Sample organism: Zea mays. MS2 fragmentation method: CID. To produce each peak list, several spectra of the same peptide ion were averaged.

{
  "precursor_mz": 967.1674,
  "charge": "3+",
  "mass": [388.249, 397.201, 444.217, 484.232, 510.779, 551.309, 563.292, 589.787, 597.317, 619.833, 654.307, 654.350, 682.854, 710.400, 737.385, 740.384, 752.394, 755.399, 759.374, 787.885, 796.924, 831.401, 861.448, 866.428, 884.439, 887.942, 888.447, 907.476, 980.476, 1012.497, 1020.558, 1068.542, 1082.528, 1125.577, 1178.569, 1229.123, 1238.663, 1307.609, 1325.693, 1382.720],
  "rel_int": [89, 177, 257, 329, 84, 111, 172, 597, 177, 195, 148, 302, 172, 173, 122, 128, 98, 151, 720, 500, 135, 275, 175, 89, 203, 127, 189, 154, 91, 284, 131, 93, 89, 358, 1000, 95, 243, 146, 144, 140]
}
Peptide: FAPQPITEGALLSGPLEPTNEWYAVAK
P(correct): 99%
Mods: none; Formula: C135H203N31O40; Calculated mass: 2898.4804 Da; Matched intensity: 73%; Backbone bonds with an ion: 16 of 26
Ion assignments: y4 388.249, y5 551.309, y6 737.385, y7 866.428, y8 980.476, y10 1178.569, y10++ 589.787, y11 1307.609, y11++ 654.307, y13++ 759.374, y14++ 787.885, y15++ 831.401, y16++ 887.942, b4 444.217, b6 654.350, b7 755.399, b8 884.439, b10 1012.497, b11 1125.577, b12 1238.663, b13 1325.693, b14 1382.720, int. GPLE 397.201, y16++ M+1 888.447